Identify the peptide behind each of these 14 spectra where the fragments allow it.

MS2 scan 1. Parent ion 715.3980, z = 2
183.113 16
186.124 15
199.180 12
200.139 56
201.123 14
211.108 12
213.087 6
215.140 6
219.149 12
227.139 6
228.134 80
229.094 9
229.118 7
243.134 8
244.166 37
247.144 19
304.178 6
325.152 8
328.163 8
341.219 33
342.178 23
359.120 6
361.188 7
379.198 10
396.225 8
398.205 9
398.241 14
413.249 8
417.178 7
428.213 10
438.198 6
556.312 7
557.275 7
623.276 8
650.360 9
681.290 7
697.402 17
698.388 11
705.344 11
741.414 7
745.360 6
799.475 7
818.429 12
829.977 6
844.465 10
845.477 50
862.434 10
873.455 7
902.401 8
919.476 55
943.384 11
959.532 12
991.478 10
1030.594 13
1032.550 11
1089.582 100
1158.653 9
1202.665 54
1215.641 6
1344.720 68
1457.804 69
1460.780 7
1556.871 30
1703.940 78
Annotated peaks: 705.344 y6, 818.429 y7, 919.476 y8, 1032.550 y9, 1089.582 y10, 1202.665 y11, 228.134 b2, 341.219 b3, 398.241 b4, 211.108 b2-NH3, 200.139 a2
Interpretation: NLIGITIENIDSK
ID confidence: confident

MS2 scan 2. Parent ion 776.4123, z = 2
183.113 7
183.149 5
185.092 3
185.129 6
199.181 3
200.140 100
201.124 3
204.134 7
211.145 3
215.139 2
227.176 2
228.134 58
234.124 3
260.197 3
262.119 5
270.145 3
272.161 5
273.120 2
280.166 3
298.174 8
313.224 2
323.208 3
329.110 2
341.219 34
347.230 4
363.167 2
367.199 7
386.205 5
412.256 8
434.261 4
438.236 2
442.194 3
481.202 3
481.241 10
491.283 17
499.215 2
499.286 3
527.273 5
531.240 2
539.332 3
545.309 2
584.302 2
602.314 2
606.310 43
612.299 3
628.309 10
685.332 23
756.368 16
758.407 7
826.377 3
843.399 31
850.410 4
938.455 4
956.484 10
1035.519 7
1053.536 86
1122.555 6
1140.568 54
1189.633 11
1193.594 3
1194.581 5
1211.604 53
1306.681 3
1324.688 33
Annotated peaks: 204.134 y2, 367.199 y3, 481.241 y4, 628.309 y5, 685.332 y6, 756.368 y7, 843.399 y8, 956.484 y9, 1053.536 y10, 527.273 y10^2+, 1140.568 y11, 1211.604 y12, 606.310 y12^2+, 1324.688 y13, 228.134 b2, 341.219 b3, 412.256 b4, 499.286 b5, 826.377 y8-NH3, 1035.519 y10-H2O, 1122.555 y11-H2O, 1193.594 y12-H2O, 1194.581 y12-NH3, 1306.681 y13-H2O, 323.208 b3-H2O, 200.140 a2, 313.224 a3, 183.113 internal LS-H2O, 183.149 internal PL-CO, 185.092 internal SP, 185.129 internal IA, 199.181 internal II-CO, 201.124 internal LS, 211.145 internal PL, 227.176 internal II, 234.124 internal FN-CO, 262.119 internal FN, 272.161 internal IAS, 280.166 internal SPL-H2O, 298.174 internal SPL, 363.167 internal SAGF
Interpretation: NIIASPLSAGFNYGK
ID confidence: confident

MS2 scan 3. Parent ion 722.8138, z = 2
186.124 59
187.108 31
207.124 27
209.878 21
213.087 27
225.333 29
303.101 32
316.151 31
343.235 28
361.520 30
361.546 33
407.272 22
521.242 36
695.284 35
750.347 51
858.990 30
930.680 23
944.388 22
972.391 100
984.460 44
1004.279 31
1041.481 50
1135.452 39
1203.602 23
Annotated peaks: 750.347 y5, 984.460 y7, 1041.481 y8, 521.242 y8^2+, 303.101 b2, 695.284 b6, 972.391 b8, 1135.452 b9, 944.388 a8
Interpretation: (ac)-METGPHYNYYK
ID confidence: confident

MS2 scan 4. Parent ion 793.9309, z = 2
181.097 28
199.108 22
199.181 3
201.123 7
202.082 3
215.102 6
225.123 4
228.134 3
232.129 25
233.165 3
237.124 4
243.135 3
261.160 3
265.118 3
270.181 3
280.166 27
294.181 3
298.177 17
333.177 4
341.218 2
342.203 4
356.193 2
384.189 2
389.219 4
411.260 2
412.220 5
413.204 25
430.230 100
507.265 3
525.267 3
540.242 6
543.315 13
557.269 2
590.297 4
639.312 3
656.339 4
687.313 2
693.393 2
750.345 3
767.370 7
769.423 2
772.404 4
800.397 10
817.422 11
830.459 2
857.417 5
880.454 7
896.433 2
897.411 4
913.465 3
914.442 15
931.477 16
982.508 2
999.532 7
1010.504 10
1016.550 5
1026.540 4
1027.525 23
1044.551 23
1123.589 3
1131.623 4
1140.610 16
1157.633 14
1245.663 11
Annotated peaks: 693.393 y5, 830.459 y6, 1131.623 y9, 1245.663 y10, 243.135 b2, 342.203 b3, 225.123 b2-H2O, 525.267 b5-H2O
Interpretation: (ac)-SLVNSLTHYEILR
ID confidence: leaning

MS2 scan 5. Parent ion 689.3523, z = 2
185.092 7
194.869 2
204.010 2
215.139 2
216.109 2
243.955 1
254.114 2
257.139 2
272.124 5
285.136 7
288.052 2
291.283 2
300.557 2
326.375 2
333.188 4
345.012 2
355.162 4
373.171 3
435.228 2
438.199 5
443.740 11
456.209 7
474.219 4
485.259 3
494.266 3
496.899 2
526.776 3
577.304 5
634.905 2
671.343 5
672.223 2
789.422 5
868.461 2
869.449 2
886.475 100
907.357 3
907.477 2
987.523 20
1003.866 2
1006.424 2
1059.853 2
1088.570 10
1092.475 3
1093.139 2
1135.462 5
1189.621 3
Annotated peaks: 333.188 y3, 789.422 y8, 886.475 y9, 443.740 y9^2+, 987.523 y10, 494.266 y10^2+, 1088.570 y11, 1189.621 y12, 671.343 y7-NH3, 868.461 y9-H2O, 869.449 y9-NH3, 435.228 y9-NH3^2+, 485.259 y10-H2O^2+, 272.124 b3-H2O, 373.171 b4-H2O, 474.219 b5-H2O
Interpretation: TSTTTPTGNAIASR
ID confidence: fairly confident

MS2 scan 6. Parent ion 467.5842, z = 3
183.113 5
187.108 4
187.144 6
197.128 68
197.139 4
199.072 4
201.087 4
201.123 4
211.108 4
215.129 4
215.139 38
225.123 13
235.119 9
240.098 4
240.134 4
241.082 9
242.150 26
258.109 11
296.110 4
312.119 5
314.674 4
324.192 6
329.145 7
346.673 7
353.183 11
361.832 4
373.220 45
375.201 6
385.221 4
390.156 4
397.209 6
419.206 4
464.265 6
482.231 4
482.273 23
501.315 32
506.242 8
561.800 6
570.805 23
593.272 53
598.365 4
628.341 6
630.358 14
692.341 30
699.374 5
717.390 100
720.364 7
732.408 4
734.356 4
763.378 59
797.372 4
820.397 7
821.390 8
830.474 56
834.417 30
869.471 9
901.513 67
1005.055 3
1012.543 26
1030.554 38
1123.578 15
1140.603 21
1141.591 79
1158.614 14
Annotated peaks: 373.220 y3, 501.315 y4, 630.358 y5, 717.390 y6, 830.474 y7, 901.513 y8, 1030.554 y9, 1158.614 y10, 699.374 y6-H2O, 1012.543 y9-H2O, 1140.603 y10-H2O, 1141.591 y10-NH3, 570.805 y10-H2O^2+, 225.123 b2-H2O, 353.183 b3-H2O, 215.139 a2, 183.113 internal LS-H2O, 201.087 internal EA, 201.123 internal LS, 240.098 internal QE-H2O, 242.150 internal IQ, 258.109 internal QE, 329.145 internal QEA
Interpretation: EIQEALSEKPTR
ID confidence: confident

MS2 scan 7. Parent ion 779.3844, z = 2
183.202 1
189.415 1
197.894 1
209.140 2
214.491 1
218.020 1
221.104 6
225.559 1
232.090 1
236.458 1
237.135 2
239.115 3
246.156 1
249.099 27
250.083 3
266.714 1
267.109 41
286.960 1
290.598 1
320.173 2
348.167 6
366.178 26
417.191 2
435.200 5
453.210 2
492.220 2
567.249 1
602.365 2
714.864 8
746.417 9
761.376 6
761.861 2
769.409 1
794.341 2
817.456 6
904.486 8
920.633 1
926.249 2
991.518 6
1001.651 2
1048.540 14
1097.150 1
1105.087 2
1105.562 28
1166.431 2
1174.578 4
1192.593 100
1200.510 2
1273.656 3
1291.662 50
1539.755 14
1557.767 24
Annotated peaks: 246.156 y2, 602.365 y6, 746.417 y8, 817.456 y9, 904.486 y10, 991.518 y11, 1048.540 y12, 1105.562 y13, 1192.593 y14, 1291.662 y15, 714.864 y16^2+, 267.109 b2, 366.178 b3, 453.210 b4, 567.249 b6, 1174.578 y14-H2O, 1273.656 y15-H2O, 249.099 b2-H2O, 348.167 b3-H2O, 492.220 b5-H2O, 794.341 b9-H2O, 239.115 a2, 1557.767 prec, 209.140 internal HV-CO, 237.135 internal HV
Interpretation: EHVSGGSSAGSASVVAR
ID confidence: confident

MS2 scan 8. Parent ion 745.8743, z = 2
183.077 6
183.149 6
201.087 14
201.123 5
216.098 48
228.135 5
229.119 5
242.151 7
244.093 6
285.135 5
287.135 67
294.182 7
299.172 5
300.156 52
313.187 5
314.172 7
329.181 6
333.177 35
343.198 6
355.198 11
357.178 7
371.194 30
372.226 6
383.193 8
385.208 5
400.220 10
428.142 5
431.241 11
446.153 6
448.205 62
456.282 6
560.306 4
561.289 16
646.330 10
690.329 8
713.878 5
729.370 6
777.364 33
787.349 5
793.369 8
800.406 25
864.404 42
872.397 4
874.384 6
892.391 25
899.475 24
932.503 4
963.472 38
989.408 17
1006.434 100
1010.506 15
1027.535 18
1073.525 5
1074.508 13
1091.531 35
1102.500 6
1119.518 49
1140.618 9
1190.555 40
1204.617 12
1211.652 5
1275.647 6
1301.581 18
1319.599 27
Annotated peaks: 294.182 y2, 431.241 y3, 646.330 y5, 793.369 y6, 864.404 y7, 963.472 y8, 1091.531 y9, 1204.617 y10, 1275.647 y11, 216.098 b2, 287.135 b3, 400.220 b4, 729.370 y6-CH4SO, 800.406 y7-CH4SO, 899.475 y8-CH4SO, 1027.535 y9-CH4SO, 1073.525 y9-H2O, 1074.508 y9-NH3, 1140.618 y10-CH4SO, 1211.652 y11-CH4SO, 383.193 b4-NH3, 372.226 a4, 713.878 prec-CH4SO^2+, 299.172 internal NAL, 313.187 internal ALQ
Interpretation: TNALQVAM(ox)SQHFK
ID confidence: confident

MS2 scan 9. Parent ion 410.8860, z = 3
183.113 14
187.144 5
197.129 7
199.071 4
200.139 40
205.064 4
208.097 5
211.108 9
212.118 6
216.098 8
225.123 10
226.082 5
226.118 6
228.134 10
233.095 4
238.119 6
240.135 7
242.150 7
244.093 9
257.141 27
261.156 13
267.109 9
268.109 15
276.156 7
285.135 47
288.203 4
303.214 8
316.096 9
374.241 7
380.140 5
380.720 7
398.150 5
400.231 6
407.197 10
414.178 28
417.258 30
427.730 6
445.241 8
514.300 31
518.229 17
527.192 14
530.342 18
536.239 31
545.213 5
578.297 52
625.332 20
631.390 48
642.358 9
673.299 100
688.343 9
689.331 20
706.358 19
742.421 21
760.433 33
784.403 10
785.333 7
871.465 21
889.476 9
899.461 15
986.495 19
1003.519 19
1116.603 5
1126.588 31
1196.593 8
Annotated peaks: 303.214 y2, 417.258 y3, 530.342 y4, 631.390 y5, 760.433 y6, 380.720 y6^2+, 889.476 y7, 445.241 y7^2+, 1003.519 y8, 1116.603 y9, 228.134 b2, 400.231 y3-NH3, 742.421 y6-H2O, 871.465 y7-H2O, 986.495 y8-NH3, 211.108 b2-NH3, 200.139 a2
Interpretation: NLNEETLNKR
ID confidence: confident

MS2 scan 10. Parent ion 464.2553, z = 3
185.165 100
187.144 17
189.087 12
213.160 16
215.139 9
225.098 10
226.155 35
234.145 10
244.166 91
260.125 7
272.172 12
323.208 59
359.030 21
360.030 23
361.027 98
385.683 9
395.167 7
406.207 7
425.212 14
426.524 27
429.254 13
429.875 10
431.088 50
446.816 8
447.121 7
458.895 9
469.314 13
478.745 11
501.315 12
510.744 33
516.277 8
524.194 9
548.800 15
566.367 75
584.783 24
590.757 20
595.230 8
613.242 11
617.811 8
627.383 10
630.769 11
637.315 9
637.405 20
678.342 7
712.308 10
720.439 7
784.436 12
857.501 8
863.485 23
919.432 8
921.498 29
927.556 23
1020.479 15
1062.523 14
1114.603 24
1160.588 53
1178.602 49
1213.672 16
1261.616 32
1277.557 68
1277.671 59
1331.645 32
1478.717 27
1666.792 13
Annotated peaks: 244.166 y2, 469.314 y4, 566.367 y5, 637.405 y6, 784.436 y7, 921.498 y8, 1178.602 y10, 1277.671 y11, 213.160 b2, 226.155 y2-H2O, 720.439 y7-CH4SO, 857.501 y8-CH4SO, 1114.603 y10-CH4SO, 1160.588 y10-H2O, 1213.672 y11-CH4SO, 185.165 a2, 323.208 internal PPK, 395.167 internal EQH
Interpretation: LVEQHM(ox)APPKPK
ID confidence: confident

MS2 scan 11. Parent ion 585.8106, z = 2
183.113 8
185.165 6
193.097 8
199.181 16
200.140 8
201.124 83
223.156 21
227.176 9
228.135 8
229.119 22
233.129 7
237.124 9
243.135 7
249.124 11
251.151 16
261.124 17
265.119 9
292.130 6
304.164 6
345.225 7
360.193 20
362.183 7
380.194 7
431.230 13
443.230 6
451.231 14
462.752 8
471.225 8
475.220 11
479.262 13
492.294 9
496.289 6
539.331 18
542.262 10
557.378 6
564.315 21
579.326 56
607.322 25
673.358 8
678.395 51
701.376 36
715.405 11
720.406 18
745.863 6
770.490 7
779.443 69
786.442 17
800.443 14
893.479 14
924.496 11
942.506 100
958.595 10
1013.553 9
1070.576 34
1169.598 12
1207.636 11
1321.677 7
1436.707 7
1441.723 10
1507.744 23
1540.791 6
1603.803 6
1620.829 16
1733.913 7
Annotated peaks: 345.225 y3, 492.294 y4, 579.326 y5, 678.395 y6, 779.443 y7, 942.506 y8, 229.119 b2, 924.496 y8-H2O, 462.752 y8-H2O^2+, 475.220 b4-H2O, 201.124 a2, 237.124 internal YT-CO, 265.119 internal YT, 292.130 internal SFG
Interpretation: DIYTVSFGIR
ID confidence: confident

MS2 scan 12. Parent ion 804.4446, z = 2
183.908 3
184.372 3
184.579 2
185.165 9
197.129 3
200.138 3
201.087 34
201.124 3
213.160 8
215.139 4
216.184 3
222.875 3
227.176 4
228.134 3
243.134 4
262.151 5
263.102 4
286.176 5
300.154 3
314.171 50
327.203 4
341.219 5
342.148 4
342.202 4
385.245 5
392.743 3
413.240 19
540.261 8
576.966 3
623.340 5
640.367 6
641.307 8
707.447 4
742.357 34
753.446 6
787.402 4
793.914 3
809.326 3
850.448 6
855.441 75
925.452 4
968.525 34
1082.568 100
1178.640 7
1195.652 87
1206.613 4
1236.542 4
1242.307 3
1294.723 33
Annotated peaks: 262.151 y2, 540.261 y4, 641.307 y5, 742.357 y6, 855.441 y7, 968.525 y8, 1082.568 y9, 1195.652 y10, 1294.723 y11, 201.087 b2, 314.171 b3, 413.240 b4, 640.367 b6, 753.446 b7, 623.340 b6-NH3, 286.176 a3, 385.245 a4, 185.165 internal IV-CO, 197.129 internal LT-H2O, 200.138 internal LN-CO, 213.160 internal IV, 215.139 internal LT, 227.176 internal IL, 228.134 internal LN, 243.134 internal EI, 327.203 internal VLN, 341.219 internal LNI, 342.202 internal EIV
Interpretation: AEIVLNILTTMFSR
ID confidence: confident

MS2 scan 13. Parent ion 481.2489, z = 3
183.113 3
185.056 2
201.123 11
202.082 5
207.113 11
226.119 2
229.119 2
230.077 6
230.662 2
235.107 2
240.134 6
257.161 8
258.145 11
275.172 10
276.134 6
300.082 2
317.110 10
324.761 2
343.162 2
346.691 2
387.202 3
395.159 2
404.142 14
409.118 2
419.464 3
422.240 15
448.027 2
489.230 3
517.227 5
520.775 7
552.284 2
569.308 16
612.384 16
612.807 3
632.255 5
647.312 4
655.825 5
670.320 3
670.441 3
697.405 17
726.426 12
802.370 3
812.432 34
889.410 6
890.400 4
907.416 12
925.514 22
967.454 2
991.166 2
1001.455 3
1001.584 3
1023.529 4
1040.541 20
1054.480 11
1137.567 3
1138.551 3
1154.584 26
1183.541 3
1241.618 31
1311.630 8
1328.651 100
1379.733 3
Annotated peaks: 275.172 y2, 422.240 y3, 569.308 y4, 697.405 y5, 812.432 y6, 925.514 y7, 1040.541 y8, 520.775 y8^2+, 1154.584 y9, 1241.618 y10, 1328.651 y11, 201.123 b2, 517.227 b5, 257.161 y2-H2O, 258.145 y2-NH3, 552.284 y4-NH3, 1137.567 y9-NH3, 1311.630 y11-NH3, 655.825 y11-H2O^2+, 183.113 b2-H2O, 489.230 a5, 202.082 internal SN, 229.119 internal DL, 230.077 internal ND, 276.134 internal FQ, 317.110 internal SND, 343.162 internal NDL, 404.142 internal SSND
Interpretation: ISSNDLDKFFQK
ID confidence: confident

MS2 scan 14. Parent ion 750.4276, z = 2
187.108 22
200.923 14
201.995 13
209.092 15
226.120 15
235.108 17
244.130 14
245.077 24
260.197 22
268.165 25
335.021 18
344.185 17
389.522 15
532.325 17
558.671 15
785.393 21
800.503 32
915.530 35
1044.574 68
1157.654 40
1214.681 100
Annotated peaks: 260.197 y2, 800.503 y6, 915.530 y7, 1044.574 y8, 1157.654 y9, 1214.681 y10, 187.108 b2, 268.165 b3-H2O, 226.120 internal SVG-H2O, 244.130 internal SVG, 245.077 internal ED
Interpretation: VSVGLEDIQWLLK
ID confidence: confident

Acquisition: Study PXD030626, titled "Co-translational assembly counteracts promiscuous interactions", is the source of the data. The specimen is from Saccharomyces cerevisiae. The study asks whether structural motifs in yeast nucleoporins drive co-translational assembly of nuclear pore subcomplexes. Quantitative mass spectrometry of StrepII-tagged Nsp1 pull-downs compared complex composition between Nup57 wild-type and Nup57 mutant strains (alpha-beta domain deletion and CCS1 chimeras with Nup82). Cleaved with trypsin. Measured on Orbitrap Fusion Lumos. Multiply charged fragments may be listed at their singly charged m/z, since the data were charge-deconvoluted.